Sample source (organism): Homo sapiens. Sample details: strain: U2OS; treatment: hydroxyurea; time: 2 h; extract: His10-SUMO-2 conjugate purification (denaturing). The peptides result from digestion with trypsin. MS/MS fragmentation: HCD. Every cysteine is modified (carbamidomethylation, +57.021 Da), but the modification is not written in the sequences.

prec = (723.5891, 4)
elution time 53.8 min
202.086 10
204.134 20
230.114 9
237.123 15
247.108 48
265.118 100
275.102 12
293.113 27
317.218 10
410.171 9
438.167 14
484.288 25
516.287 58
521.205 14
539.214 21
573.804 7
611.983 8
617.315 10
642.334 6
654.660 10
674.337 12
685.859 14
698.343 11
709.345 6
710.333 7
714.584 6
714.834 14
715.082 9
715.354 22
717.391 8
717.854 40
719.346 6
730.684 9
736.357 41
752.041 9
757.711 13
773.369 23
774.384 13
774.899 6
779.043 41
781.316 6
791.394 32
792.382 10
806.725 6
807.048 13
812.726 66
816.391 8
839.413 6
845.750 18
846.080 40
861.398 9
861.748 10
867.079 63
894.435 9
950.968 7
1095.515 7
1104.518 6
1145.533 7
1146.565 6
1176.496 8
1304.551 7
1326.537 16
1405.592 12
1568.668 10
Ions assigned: 204.134 y2; 230.114 int TQ; 265.118 a2; 275.102 b2-H2O; 293.113 b2; 317.218 y3; 438.167 b3-H2O; 484.288 y10-CH4SO^2+; 516.287 y10^2+; 539.214 b4-H2O; 573.804 y11^2+; 617.315 y12^2+; 642.334 y13-CH4SO^2+; 654.660 y18^3+; 674.337 y13^2+; 685.859 y14-CH4SO^2+; 698.343 y19^3+; 709.345 y14-NH3^2+; 717.391 y7; 717.854 y14^2+; 736.357 y20^3+; 779.043 y21^3+; 781.316 b6-H2O; 812.726 y22^3+; 867.079 y23^3+; 1095.515 y20-NH3^2+; 1326.537 b10-H2O
Ranking:
  EYYTQNMEREISNSDGTRPVGM[+15.9949]LGK - 0.99
Modified residues: oxidation on M22 | Monoisotopic mass: 2890.3226 Da | Explained intensity: 59% | Backbone bonds with an ion: 14 of 24 | Protein: Pre-mRNA-splicing factor RBM22 (RBM22, Q9NW64) | Protein's organism: Homo sapiens | Observed mass: 2890.327 Da | Order taken from the database: E1-Y2, E8-I11, G16-R18, P19-M22, G24-K25